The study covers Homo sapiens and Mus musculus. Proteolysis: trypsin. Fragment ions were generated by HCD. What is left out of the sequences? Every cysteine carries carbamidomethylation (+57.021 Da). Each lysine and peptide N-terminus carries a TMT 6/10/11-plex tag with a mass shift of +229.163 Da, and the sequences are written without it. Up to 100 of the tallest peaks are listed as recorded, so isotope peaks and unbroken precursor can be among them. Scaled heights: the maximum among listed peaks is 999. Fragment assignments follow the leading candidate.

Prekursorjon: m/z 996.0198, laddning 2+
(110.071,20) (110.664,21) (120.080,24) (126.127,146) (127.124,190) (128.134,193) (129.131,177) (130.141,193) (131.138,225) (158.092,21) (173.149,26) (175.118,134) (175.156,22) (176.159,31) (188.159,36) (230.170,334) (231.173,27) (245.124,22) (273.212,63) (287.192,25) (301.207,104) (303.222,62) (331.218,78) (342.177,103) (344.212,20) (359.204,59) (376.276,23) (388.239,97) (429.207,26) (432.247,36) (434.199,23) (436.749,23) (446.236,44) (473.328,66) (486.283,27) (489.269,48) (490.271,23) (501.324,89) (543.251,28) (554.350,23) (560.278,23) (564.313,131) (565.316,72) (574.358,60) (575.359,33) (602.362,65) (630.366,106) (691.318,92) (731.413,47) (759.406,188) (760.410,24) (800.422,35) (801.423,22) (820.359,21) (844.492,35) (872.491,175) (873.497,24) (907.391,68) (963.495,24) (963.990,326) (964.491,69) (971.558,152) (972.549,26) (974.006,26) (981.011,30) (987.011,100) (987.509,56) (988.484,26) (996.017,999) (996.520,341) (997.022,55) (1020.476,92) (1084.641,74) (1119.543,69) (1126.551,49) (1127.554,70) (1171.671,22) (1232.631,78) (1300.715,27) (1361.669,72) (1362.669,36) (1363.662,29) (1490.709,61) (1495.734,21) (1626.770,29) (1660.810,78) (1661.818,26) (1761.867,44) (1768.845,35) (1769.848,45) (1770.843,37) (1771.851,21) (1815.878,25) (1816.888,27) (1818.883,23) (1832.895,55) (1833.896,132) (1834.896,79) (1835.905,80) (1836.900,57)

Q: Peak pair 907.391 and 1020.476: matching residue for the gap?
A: Measured gap 113.085 versus residue mass 113.084: a match to leucine or isoleucine (L/I).

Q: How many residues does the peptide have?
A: 16 residues in total.

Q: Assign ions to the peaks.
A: y1 = 175.12; y3 = 359.20; y4 = 446.24; y5 = 560.28; y6 = 691.32; y7 = 820.36; y8 = 907.39; y9 = 1020.48; y10 = 1119.54; y11 = 1232.63; y12 = 1361.67; y13 = 1490.71; y15 = 1660.81; b1 = 331.22; b2 = 388.24; b3 = 501.32; b4 = 630.37; b5 = 759.41; b6 = 872.49; b7 = 971.56; b8 = 1084.64; b9 = 1171.67; b10 = 1300.72; y1-NH3 = 158.09; y2-NH3 = 245.12; y3-NH3 = 342.18; y4-NH3 = 429.21; y5-NH3 = 543.25; a1 = 303.22; a3 = 473.33; a5 = 731.41; a6 = 844.49; parent-H2O²⁺ = 987.01; parent²⁺ = 996.02; whole tag = 230.17; reporter ion = 126.13; reporter ion = 127.12; reporter ion = 128.13; reporter ion = 129.13; reporter ion = 130.14; reporter ion = 131.14; whole tag isotope = 231.17; b5 isotope = 760.41; b6 isotope = 873.50; parent-H2O²⁺ isotope = 987.51; parent²⁺ isotope = 996.52; parent²⁺ 2nd isotope = 997.02; y12 isotope = 1362.67; y12 2nd isotope = 1363.66; y15 isotope = 1661.82

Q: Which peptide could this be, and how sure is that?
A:
1. TGLEELVLSEMNSPSR [almost certain]

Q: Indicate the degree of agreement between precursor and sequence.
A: The calculated value is m/z 996.0195, and the resulting error is +0.3 ppm.